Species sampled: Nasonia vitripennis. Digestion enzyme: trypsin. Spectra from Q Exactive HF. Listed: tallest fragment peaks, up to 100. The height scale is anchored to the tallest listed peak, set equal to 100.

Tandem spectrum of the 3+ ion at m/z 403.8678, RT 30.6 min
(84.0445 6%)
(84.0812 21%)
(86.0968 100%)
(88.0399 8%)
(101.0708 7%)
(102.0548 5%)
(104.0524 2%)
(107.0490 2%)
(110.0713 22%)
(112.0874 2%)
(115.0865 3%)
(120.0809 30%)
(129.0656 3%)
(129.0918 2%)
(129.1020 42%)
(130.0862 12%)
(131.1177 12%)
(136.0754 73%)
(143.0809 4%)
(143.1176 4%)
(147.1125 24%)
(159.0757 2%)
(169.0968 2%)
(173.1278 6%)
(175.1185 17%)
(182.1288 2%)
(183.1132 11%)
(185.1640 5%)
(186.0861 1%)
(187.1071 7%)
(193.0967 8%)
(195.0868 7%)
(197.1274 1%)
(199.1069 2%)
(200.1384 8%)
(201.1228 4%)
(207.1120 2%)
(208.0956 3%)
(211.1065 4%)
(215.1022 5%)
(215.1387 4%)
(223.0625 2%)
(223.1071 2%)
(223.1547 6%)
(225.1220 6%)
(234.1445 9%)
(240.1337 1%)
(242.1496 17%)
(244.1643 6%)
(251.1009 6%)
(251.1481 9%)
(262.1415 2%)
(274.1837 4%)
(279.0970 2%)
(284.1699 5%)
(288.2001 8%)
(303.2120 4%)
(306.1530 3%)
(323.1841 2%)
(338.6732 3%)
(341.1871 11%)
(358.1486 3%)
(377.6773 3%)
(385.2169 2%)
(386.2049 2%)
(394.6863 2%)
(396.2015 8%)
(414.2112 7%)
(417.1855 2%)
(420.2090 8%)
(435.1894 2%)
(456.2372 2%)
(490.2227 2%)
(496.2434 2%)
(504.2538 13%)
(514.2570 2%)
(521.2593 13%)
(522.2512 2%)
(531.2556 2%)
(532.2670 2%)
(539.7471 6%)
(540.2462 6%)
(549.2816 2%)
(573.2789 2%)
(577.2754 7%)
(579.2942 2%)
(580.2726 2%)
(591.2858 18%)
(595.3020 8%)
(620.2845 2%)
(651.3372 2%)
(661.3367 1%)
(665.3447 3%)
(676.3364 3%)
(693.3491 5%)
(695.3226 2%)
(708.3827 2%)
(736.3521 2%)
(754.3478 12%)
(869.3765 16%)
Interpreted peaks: 147.11 = y1 +K; 284.17 = y2 +H; 341.19 = y3 +G; 504.25 = y4 +Y; 591.29 = y5 +S; 754.35 = y6 +Y; 377.68 = y6^2+; 869.38 = y7 +D; 435.19 = y7^2+; 242.15 = b2 +LQ; 456.24 = b4 +VD; 129.10 = y1-H2O; 130.09 = y1-NH3; 573.28 = y5-H2O; 539.75 = y9-H2O^2+; 540.25 = y9-NH3^2+; 225.12 = b2-NH3; 187.11 = int. VD-CO; 195.09 = int. GH; 215.10 = int. VD; 223.11 = int. YS-CO; 251.10 = int. YS; 279.10 = int. DY; 358.15 = int. YGH; 84.04 = immonium Q-NH3; 84.08 = immonium K-NH3; 86.10 = immonium L/I; 88.04 = immonium D; 101.07 = immonium Q; 110.07 = immonium H; 136.08 = immonium Y
Best hit: LQVDYSYGHK
Confidence in the match: almost certain
Molecular formula: C55H80N14O17 | Error: -0.8 ppm | Neutral mass: 1208.582 Da | Order not shown by the fragments: L1-Q2